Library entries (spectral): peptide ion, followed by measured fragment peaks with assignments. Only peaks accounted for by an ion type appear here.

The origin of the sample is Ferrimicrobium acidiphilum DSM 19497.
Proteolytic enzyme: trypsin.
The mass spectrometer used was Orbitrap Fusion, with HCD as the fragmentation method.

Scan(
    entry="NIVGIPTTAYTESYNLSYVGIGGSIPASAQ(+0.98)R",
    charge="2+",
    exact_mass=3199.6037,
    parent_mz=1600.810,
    productMz=[175.119,200.139,228.135,285.158,327.204,356.231,384.225,462.229,469.315,480.284,497.310,630.323,743.401,867.495,887.458,944.483,1030.560,1057.566,1114.590,1213.658,1343.650,1352.660,1376.713,1437.729,1463.748,1576.833,1592.299,1690.883,1737.851,1807.887,1853.919,1940.963],
    ab=[39,140,172,57,89,48,473,67,212,62,318,1000,79,116,150,788,79,103,897,349,76,477,219,97,385,108,123,191,79,53,81,169],
    ann=["y1","a2","b2","internal GIGG","b3","a4","b4","y4","a5","b5-NH3","b5","y6","y7","b9","y9","y10","b10","y11","y12","y13","y26-H2O^2","y26^2","y14","y28^2","y15","y16","p-NH3^2","y17","b16","b17-NH3","y18","y19"]
)
Match probability: 0.95

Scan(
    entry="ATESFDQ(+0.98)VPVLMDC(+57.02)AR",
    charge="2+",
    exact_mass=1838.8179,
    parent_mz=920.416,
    productMz=[521.209,652.264,765.337,780.306,861.361,879.370,961.459,1060.530,1189.578,1304.601,1451.661],
    ab=[45,61,80,44,66,47,1000,132,80,155,80],
    ann=["y4","y5","y6","b7","b8-H2O","b8","y8","y9","y10","y11","y12"]
)
Match probability: 0.99